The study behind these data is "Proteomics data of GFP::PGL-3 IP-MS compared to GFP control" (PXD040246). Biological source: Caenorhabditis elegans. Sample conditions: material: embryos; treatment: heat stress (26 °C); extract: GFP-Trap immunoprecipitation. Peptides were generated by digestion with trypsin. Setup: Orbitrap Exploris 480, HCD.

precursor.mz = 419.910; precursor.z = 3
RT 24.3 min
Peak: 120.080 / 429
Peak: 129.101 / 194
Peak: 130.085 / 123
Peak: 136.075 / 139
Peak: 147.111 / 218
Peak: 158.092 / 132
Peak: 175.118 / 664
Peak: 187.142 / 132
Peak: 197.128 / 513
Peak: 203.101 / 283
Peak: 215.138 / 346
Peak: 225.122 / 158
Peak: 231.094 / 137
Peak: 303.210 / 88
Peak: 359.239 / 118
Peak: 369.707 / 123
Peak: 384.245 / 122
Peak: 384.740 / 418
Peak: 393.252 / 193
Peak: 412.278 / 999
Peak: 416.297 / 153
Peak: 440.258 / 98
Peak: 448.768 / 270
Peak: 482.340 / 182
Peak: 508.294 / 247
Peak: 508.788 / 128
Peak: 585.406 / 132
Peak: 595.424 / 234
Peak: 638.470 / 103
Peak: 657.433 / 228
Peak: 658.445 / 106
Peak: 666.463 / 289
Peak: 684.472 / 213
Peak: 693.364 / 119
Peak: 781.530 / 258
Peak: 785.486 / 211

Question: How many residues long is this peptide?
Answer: Residue count: 11.

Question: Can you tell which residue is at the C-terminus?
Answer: That is arginine (R).

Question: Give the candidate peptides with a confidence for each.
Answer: ELTEQGALLKR (very strong)

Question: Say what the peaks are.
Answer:
158.092 → y(1)-NH3
175.118 → y(1)
215.138 → a(2)
225.122 → b(2)-H2O
303.210 → y(2)
384.740 → y(7)-NH3++
393.252 → y(7)++
416.297 → y(3)
448.768 → y(8)-H2O++
508.294 → y(9)++
657.433 → y(6)
785.486 → y(7)

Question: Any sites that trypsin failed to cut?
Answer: Yes, 1; the enzyme did not cut after K10.